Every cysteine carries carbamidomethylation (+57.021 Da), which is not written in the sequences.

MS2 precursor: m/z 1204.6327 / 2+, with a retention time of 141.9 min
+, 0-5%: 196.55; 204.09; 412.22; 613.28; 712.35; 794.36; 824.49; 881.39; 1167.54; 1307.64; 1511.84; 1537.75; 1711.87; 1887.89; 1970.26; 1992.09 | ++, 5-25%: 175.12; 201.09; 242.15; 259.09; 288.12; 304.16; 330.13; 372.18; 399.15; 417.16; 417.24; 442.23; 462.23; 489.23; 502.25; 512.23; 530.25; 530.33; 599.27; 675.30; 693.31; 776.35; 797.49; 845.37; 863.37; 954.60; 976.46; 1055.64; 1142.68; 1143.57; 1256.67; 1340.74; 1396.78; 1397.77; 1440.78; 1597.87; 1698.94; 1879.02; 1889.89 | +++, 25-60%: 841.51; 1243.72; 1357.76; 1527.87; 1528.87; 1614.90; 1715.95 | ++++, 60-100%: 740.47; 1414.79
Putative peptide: SAEELYTSLGNTSTITPLLLER (secure)
Modifications: none; Elemental formula: C105H174N26O38; Monoisotopic mass: 2407.2482 Da; Explained intensity: 85%; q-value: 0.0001; Protein match: Perilipin (plin3, A0A671XBN6); Residues: 352-373; Precursor neutral mass: 2407.251 Da; Residues the ladder does not order: S1-E3, P17-L18
Peak assignments:
mz,ion
1414.79,y13+
740.47,y6+
841.51,y7+
1614.90,y15+
1715.95,y16+
1528.87,y14+ M+1
1243.72,y11+
1527.87,y14+
1357.76,y12+
417.16,b4+
1142.68,y10+
1879.02,y17+
417.24,y3+
175.12,y1+
1055.64,y9+
1397.77,y13-NH3+
530.25,b5+
954.60,y8+
259.09,int EE
288.12,b3+
530.33,y4+
1698.94,y16-NH3+
512.23,b5-H2O+
304.16,y2+
1396.78,y13-H2O+
863.37,b8-H2O+
372.18,int EEL
399.15,b4-H2O+
693.31,b6+
776.35,b7-H2O+
330.13,int AEE
201.09,int AE
976.46,b9-H2O+
502.25,a5+
1597.87,y15-NH3+
675.30,b6-H2O+
1340.74,y12-NH3+
1992.09,y18+
794.36,b7+
824.49,y7-NH3+
881.39,b8+

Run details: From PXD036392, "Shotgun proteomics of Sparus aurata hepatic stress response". This sample is of Sparus aurata origin. Sample details: material: liver; trial: net handling; time: 45 days. Enzyme: trypsin. The peptides were measured on Q Exactive.